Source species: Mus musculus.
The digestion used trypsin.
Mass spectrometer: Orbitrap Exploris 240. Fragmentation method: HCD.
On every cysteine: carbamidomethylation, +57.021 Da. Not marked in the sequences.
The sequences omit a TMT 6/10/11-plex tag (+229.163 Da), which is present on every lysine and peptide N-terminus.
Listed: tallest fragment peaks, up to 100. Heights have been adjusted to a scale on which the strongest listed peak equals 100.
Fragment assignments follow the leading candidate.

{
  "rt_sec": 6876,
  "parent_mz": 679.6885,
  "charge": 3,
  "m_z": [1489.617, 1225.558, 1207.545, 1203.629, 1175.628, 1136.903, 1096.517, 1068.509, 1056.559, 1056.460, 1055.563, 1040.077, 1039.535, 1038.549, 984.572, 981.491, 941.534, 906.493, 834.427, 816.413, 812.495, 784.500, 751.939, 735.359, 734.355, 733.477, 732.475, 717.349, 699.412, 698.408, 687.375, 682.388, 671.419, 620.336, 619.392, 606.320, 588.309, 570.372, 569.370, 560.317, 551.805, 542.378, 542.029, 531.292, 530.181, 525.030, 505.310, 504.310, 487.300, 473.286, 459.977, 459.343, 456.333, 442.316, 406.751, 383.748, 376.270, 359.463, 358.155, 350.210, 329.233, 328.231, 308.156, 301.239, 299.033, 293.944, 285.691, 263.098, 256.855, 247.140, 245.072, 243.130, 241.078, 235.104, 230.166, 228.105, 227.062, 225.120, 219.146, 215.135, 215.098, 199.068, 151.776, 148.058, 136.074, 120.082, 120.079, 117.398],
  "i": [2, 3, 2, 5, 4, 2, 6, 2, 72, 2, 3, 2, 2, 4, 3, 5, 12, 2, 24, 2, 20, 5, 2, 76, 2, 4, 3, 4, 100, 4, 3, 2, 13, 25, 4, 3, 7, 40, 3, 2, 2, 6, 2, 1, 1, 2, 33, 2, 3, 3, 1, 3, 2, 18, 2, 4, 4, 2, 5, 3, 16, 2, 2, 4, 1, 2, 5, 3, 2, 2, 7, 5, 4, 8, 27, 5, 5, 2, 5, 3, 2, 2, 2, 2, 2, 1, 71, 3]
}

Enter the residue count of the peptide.
13 residues.

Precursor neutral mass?
(m/z − 1.00728) × 3 = 2036.044 Da.

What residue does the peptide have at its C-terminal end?
Residue: glutamate (E).

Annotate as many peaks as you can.
120.079: F immonium; 148.058: y1; 215.098: int VD; 215.135: int EL-CO; 219.146: int FV-CO; 225.120: int EL-H2O; 227.062: int ED-H2O; 230.166: tag ion; 235.104: int DF-CO; 243.130: int EL; 245.072: int ED; 247.140: int FV; 263.098: int DF; 301.239: a1; 329.233: b1; 358.155: int LED; 442.316: b2; 473.286: int DK; 487.300: y2-H2O; 505.310: y2; 542.378: a3; 570.372: b3; 588.309: int DDK; 620.336: y3; 671.419: a4; 682.388: b4-NH3; 687.375: int VDDK; 699.412: b4; 717.349: y4-H2O; 735.359: y4; 784.500: a5; 812.495: b5; 816.413: y5-H2O; 834.427: y5; 941.534: b6; 981.491: y6; 1038.549: b7-H2O; 1039.535: b7-NH3; 1056.559: b7; 1096.517: y7; 1175.628: a8; 1203.629: b8; 1207.545: y8-H2O; 1225.558: y8

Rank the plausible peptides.
* VLQELEDFVDDKE | very high, 99%

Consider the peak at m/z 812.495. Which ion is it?
m/z 812.495 is labelled b5, which refers to the first 5 residues (VLQEL), charge 1+.

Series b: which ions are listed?
b1, b2, b3, b4, b5, b6, b7 and b8.

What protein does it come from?
Protein LRATD1 (Lratd1, Q9D650), residues 280 to 292.

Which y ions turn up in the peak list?
y1, y2, y3, y4, y5, y6, y7 and y8.